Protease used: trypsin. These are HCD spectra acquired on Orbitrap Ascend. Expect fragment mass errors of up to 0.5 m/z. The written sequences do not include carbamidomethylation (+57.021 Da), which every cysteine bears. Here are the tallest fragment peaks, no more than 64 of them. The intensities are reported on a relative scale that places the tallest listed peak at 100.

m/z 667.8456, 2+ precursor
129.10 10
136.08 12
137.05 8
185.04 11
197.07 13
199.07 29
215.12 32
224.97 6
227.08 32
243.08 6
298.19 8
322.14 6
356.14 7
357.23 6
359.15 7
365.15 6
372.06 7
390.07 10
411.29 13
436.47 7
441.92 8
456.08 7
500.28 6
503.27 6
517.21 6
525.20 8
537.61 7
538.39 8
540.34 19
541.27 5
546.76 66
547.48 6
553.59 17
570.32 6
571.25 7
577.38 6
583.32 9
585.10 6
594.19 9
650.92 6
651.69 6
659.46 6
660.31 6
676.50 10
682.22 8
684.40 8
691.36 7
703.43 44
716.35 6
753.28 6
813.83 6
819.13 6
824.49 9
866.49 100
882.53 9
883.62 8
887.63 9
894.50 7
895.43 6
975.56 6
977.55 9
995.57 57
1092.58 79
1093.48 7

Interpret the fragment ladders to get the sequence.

The 2+ precursor at m/z 667.8456 corresponds to a neutral mass of 1333.677 Da.

y ions in order from the C-terminus, measured from water plus a proton (19.018):
y ion 185.04: +166.02 = residues not identified by this step
y ion 298.19: +113.15 = L/I
y ion 411.29: +113.10 = L/I
y ion 540.34: +129.05 = E
y ion 703.43: +163.09 = Y
y ion 866.49: +163.06 = Y
y ion 995.57: +129.08 = E
y ion 1092.58: +97.01 = P
Step from the last y ion to MH+: 242.10 = a gap that could be E + L/I, or K/Q + N

What the steps support is [242.10 Da]PEYYELL[166.02 Da]; they leave the rest open. Each L may be isoleucine.

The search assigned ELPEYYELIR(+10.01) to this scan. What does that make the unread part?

Gap 242.10 -> EL (242.127)
Gap 166.02 -> R(+10.01) (166.109)
Whole peptide: calculated 1333.679 Da, measured 1333.677.

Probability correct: 99%
Fragment ions: y1 185.04, y2 298.19, y3 411.29, y4 540.34, y5 703.43, y6 866.49, y7 995.57, y8 1092.58, y8^2+ 546.76, b2 243.08, y7-H2O 977.55, b3-H2O 322.14, a2 215.12, Imm-Y 136.08, y4 isotope 541.27, y8 isotope 1093.48